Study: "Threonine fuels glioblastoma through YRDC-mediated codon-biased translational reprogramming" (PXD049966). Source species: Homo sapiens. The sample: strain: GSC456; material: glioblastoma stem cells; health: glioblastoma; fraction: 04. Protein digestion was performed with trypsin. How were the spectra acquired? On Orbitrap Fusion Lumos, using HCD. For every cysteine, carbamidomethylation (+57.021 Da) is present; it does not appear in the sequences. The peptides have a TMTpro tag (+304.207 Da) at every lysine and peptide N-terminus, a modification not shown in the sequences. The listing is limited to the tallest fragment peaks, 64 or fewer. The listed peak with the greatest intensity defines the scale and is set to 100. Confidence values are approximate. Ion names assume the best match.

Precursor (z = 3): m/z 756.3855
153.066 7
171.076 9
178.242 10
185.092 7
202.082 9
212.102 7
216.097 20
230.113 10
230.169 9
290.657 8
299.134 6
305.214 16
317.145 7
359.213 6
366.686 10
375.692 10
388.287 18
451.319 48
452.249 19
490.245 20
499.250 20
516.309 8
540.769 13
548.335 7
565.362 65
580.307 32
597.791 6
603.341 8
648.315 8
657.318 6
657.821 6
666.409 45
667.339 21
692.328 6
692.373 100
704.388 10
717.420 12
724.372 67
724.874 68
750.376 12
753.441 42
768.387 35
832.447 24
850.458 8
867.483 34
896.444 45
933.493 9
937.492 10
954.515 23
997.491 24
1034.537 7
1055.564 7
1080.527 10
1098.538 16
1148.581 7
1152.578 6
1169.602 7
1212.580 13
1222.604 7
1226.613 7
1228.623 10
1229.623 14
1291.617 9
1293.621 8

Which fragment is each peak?
- 202.082: internal SN
- 212.102: internal TQ-H2O
- 216.097: internal QS
- 230.113: internal TQ
- 299.134: internal QST-H2O
- 305.214: tag ion
- 317.145: internal QST
- 451.319: y1
- 452.249: b1
- 516.309: b2-CH4SO
- 548.335: y2-NH3
- 565.362: y2
- 580.307: b2
- 603.341: b3-CH4SO
- 666.409: y3
- 667.339: b3
- 704.388: b4-CH4SO
- 750.376: y11++
- 753.441: y4
- 768.387: b4
- 832.447: b5-CH4SO
- 850.458: y5-NH3
- 867.483: y5
- 896.444: b5
- 933.493: b6-CH4SO
- 937.492: y6-NH3
- 954.515: y6
- 997.491: b6
- 1034.537: b7-CH4SO
- 1055.564: y7
- 1080.527: b7-H2O
- 1098.538: b7
- 1148.581: b8-CH4SO
- 1152.578: y8-NH3
- 1169.602: y8
- 1212.580: b8

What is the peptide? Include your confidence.
M[Oxidation]QSTQTTNTSNSTNK
Conf.: 99%

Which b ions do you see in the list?
b1, b2, b3, b4, b5, b6, b7 and b8.

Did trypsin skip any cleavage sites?
No site was missed.